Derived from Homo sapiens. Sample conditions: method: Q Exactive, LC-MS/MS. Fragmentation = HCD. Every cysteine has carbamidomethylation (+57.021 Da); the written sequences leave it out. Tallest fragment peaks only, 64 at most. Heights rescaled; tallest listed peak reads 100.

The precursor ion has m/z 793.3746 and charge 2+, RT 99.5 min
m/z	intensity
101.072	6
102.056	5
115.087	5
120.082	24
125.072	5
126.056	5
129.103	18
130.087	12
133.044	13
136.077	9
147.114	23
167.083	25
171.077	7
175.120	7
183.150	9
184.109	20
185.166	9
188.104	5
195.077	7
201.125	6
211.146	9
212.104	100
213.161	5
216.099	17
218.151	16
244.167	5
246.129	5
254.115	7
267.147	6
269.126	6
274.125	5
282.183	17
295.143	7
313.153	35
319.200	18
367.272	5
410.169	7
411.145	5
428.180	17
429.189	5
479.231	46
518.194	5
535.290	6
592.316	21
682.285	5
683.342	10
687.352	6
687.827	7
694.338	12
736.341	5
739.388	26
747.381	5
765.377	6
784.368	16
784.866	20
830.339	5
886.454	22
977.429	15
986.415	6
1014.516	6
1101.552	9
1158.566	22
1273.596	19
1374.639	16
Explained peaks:
ion	m/z
y1	147.114
y2	218.151
y3	319.200
y4	479.231
y5	592.316
y6	739.388
y7	886.454
y8	1014.516
y9	1101.552
y10	1158.566
y11	1273.596
y12	1374.639
y12++	687.827
b2	212.104
b3	313.153
b4	428.180
y1-H2O	129.103
y1-NH3	130.087
y2-NH3	201.125
y13-NH3++	736.341
b2-NH3	195.077
b3-H2O	295.143
b4-H2O	410.169
b7-H2O	682.285
b8-NH3	830.339
a2	184.109
parent-H2O++	784.368
parent-NH3++	784.866
int. NT-CO	188.104
int. NT	216.099
int. IC-CO	246.129
int. IC	274.125
immonium Q	101.072
immonium F	120.082
immonium C(cam)	133.044
Call: PNTN(deam)GSQFFICTAK [confident]
Modifications: deamidation on N4
Molecular formula: C69H104N18O23S
Precursor mass error: +6.6 ppm
Intensity explained: 73%
Backbone bonds with an ion: 12 of 13
Observed mass: 1584.735 Da
Order taken from the database: P1-N2